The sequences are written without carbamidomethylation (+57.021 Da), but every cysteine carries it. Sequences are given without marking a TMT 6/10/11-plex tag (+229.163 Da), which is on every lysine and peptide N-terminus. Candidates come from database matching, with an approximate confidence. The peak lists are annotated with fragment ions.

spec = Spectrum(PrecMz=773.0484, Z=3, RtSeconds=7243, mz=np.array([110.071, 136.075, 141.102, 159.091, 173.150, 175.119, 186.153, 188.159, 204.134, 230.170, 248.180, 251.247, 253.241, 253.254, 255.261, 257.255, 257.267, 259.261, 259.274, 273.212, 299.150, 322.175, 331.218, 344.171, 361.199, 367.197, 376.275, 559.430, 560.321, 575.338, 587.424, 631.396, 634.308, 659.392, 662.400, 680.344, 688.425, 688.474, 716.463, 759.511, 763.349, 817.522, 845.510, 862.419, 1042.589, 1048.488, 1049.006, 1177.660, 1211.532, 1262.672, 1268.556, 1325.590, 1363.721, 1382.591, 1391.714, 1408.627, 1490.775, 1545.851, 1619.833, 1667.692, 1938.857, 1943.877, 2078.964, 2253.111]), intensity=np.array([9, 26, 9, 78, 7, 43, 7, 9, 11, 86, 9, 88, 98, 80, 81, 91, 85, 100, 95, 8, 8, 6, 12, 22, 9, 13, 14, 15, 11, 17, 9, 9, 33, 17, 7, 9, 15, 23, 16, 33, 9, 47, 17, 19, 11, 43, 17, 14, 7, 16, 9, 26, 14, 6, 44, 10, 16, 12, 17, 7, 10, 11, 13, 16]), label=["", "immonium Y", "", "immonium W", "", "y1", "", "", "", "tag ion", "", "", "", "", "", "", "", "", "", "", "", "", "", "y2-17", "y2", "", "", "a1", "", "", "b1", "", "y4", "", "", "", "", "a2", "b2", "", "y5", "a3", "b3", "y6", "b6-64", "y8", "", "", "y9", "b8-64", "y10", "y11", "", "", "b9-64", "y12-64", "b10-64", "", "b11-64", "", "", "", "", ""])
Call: KEEM(ox)GGYGEVESWWR (prob. 99%)
Molecular formula: C98[13C]8H155N23[15N]2O31S
Calculated monoisotopic mass: 2316.1251 Da
Precursor mass error: -0.7 ppm
Matched intensity: 38%
Precursor neutral mass: 2316.123 Da

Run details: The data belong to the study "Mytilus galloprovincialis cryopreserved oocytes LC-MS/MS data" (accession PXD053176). Sample organism: Mytilus galloprovincialis. The sample: material: oocytes; multiplexed conditions: seawater control, DMSO 1.5 M, ethylene glycol 1.5 M, each cryoprotectant with flash freezing or monitored slow freezing; fraction: 5. Digestion: trypsin. Data acquired on LTQ Orbitrap Elite.